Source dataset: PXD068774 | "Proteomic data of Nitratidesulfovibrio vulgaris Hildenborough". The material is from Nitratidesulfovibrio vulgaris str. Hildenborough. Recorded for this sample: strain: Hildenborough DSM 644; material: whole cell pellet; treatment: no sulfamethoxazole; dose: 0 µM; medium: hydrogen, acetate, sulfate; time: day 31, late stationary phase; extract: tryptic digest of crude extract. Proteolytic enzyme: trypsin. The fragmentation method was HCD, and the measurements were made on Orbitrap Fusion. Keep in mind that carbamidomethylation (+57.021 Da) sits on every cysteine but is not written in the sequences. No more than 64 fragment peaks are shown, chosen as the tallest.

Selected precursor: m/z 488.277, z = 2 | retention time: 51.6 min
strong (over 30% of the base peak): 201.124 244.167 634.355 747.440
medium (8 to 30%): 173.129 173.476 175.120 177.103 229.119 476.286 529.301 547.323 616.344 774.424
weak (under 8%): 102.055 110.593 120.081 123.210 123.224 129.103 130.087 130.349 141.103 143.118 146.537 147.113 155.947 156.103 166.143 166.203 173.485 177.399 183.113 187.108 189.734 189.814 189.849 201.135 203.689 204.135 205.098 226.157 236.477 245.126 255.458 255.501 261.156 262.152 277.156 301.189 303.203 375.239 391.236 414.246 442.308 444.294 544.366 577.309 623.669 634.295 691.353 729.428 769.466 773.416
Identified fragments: y1 175.120, y2 262.152, y3 375.239, y4 476.286, y5 547.323, y6 634.355, y7 747.440, b2 229.119, y2-17 245.126, y6-18 616.344, y7-18 729.428, a2 201.124
Matches:
1. DILSATISR 99%
Monoisotopic mass: 974.5397 Da | Bond coverage: 7 of 8 | Precursor neutral mass: 974.539 Da